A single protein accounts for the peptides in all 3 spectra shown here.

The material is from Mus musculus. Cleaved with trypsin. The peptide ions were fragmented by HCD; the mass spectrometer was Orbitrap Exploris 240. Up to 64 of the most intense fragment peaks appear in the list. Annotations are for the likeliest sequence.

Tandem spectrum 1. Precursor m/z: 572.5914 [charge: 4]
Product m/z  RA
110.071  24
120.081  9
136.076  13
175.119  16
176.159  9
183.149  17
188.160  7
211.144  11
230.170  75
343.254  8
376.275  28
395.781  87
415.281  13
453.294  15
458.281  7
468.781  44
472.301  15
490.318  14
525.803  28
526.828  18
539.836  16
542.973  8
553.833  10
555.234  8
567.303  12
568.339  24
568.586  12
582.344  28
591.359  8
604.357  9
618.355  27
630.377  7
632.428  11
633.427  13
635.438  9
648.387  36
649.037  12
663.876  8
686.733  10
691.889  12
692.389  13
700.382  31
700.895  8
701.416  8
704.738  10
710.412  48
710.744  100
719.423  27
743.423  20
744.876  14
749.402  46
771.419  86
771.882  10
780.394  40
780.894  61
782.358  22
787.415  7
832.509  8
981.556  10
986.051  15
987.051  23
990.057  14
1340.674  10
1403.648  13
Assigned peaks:
  120.081 Imm-F
  136.076 Imm-Y
  230.170 whole tag
  343.254 b1
  376.275 y1
  395.781 y3^2+
  415.281 b3^2+
  453.294 y4^2+
  472.301 b4^2+
  526.828 y5^2+
  553.833 b5^2+
  568.339 precursor-NH3^4+
  568.586 precursor-NH3^4+ isotope
  582.344 y6-H2O^2+
  618.355 b6^2+
  649.037 y10^3+
  663.876 y7-H2O^2+
  691.889 b7^2+
  692.389 b7^2+ isotope
  749.402 b8^2+
ID: [TMT6plex]-IK[TMT6plex]ENYEFN[Deamidated]GK[TMT6plex]K[TMT6plex]
Posterior probability: 99%
Could also be: none close

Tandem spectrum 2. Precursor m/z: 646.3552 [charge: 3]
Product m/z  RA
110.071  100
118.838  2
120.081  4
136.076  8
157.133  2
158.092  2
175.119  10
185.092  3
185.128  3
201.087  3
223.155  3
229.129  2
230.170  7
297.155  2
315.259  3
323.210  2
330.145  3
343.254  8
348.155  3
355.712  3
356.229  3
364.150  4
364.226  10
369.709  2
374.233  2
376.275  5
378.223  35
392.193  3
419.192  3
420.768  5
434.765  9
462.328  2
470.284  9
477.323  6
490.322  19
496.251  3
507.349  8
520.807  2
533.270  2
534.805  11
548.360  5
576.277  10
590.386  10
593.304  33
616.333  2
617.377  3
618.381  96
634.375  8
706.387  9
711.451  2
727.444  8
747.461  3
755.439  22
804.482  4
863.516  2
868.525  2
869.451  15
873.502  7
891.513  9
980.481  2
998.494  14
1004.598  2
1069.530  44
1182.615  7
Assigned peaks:
  110.071 Imm-H
  120.081 Imm-F
  136.076 Imm-Y
  157.133 IA-CO internal
  158.092 y1-NH3
  175.119 y1
  185.092 PS internal
  185.128 IA internal
  201.087 AE internal
  229.129 y2-NH3
  230.170 whole tag
  297.155 y5^2+
  315.259 a1
  330.145 PSY-H2O internal
  343.254 b1
  348.155 PSY internal
  364.150 AEY internal
  369.709 b4-NH3^2+
  378.223 b4^2+
  392.193 y3-NH3
  419.192 PSYA internal
  434.765 b5^2+
  462.328 a2
  470.284 b6^2+
  490.322 b2
  496.251 y4
  534.805 b7^2+
  576.277 y5-NH3
  590.386 a3
  593.304 y5
  616.333 b8^2+
  618.381 b3
  706.387 y6
  727.444 a4
  755.439 b4
  868.525 b5
  869.451 y7
  980.481 y8-H2O
  998.494 y8
  1069.530 y9
  1182.615 y10
ID: [TMT6plex]-LFQHIAEYLPSYAR
Posterior probability: 99%
Could also be: none close

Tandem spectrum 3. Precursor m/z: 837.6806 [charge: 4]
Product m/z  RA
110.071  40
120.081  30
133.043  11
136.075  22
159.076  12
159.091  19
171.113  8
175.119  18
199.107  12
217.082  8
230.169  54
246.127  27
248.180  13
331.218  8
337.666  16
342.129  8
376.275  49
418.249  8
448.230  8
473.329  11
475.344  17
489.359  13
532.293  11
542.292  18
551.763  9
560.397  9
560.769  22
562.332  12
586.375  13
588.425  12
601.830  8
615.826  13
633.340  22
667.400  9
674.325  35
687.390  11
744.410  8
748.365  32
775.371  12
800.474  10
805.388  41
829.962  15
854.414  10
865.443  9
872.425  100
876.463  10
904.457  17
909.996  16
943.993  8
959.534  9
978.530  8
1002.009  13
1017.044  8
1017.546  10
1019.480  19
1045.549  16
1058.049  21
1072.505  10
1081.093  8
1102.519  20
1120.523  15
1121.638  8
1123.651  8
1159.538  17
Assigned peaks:
  159.076 SA internal
  159.091 Imm-W
  171.113 PT-CO internal
  175.119 y1
  199.107 PT internal
  217.082 TN[Deamidated] internal
  230.169 whole tag
  331.218 b1
  337.666 y5^2+
  418.249 b2
  448.230 y3
  532.293 b3
  586.375 LDK[TMT6plex] internal
  633.340 b4
  674.325 y5
  687.390 DK[TMT6plex]VD internal
  748.365 b5
  775.371 y6
  805.388 b6
  854.414 y7-H2O
  872.425 y7
  876.463 a7
  904.457 b7
  909.996 b13^2+
  943.993 y15^2+
  959.534 b14^2+
  1017.044 b15^2+
  1017.546 b15^2+ isotope
  1019.480 b8
  1045.549 b16^2+
  1058.049 y17^2+
  1072.505 y9
  1102.519 b9-H2O
  1120.523 b9
  1159.538 y10
ID: [TMT6plex]-TSNTN[Deamidated]GVDTILDK[TMT6plex]VDGVSAEPTPESWR
Posterior probability: 99%
Could also be: none close

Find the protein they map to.
Long-chain fatty acid transport protein 2 (Slc27a2, O35488).

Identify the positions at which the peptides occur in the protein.
TSNTNGVDTILDKVDGVSAEPTPESWR (185-211), IKENYEFNGKK (531-541), LFQHIAEYLPSYAR (542-555).

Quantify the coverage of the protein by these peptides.
Coverage by residue: 52 of 620 (8%).